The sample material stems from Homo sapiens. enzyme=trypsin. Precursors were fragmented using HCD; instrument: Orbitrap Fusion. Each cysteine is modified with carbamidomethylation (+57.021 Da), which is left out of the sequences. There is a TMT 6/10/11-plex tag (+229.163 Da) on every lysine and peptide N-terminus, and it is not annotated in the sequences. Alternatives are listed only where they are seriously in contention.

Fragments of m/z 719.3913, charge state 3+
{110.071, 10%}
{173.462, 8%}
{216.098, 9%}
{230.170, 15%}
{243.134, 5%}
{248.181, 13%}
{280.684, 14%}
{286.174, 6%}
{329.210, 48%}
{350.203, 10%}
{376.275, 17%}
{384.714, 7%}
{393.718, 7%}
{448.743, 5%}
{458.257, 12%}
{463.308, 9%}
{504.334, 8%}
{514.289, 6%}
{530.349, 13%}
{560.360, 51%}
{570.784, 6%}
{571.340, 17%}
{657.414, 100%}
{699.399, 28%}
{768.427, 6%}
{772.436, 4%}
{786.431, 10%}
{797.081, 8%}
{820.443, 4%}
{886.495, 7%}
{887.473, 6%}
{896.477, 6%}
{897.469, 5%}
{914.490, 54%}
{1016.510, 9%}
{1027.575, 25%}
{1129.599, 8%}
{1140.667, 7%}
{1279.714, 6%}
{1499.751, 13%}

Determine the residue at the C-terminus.
Lysine [K].

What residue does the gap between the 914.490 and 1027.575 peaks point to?
With a residue mass of 113.084, leucine or isoleucine (L/I) matches the gap of 113.085.

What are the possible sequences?
NNLQSQILEDDPPSK (very strong)

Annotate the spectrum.
216.098 (int(QS)); 230.170 (cleaved tag); 243.134 (int(LE)); 280.684 (y3(2+)); 329.210 (y4(2+)); 376.275 (y1); 458.257 (b2); 463.308 (y2); 560.360 (y3); 571.340 (b3); 657.414 (y4); 699.399 (b4); 768.427 (b5-H2O); 772.436 (y5); 786.431 (b5); 886.495 (a6); 887.473 (y6); 896.477 (b6-H2O); 897.469 (b6-NH3); 914.490 (b6); 1016.510 (y7); 1027.575 (b7); 1129.599 (y8); 1140.667 (b8); 1499.751 (b11)

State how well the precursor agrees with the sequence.
Error -0.3 ppm vs. calculated m/z 719.3915.

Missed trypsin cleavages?
It has none.

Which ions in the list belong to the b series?
b2, b3, b4, b5, b6, b7, b8 and b11.

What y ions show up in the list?
y1, y2, y3, y4, y5, y6, y7 and y8.